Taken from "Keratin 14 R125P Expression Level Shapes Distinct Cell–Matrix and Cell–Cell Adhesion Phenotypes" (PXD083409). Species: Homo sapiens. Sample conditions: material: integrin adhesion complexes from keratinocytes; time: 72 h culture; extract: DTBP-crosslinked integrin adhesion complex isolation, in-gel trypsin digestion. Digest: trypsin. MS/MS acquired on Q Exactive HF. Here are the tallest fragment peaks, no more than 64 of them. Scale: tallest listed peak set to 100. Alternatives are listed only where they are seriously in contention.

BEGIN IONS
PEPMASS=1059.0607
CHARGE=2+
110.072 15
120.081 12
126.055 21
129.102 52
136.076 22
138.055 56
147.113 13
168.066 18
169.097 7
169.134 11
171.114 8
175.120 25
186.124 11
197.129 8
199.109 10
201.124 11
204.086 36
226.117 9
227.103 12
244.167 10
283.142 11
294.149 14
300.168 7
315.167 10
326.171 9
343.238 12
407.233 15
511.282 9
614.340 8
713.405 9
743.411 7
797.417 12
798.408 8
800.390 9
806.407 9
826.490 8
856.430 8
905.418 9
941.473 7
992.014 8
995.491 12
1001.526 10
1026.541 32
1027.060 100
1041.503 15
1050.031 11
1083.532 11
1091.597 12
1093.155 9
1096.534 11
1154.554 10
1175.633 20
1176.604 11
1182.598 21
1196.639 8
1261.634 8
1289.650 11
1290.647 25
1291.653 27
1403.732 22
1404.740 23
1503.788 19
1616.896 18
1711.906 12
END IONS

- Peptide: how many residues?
  A total of 21 residues.

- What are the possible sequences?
  KGEPVSAEDLGVSGALTVLM(+15.99)K - 0.99

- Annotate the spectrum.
  1027.060 (parent-CH4SO^2), 129.102 (y1-H2O), 1182.598 (b12), 407.233 (y3), 294.149 (y2), 147.113 (y1), 797.417 (b17-H2O^2), 186.124 (b2), 1083.532 (b11), 315.167 (b3), 511.282 (b5), 806.407 (b17^2), 798.408 (b8), 169.097 (b2-NH3)

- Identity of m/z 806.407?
  The m/z 806.407 peak is b17^2, meaning the first 17 residues (KGEPVSAEDLGVSGALT), charge 2+.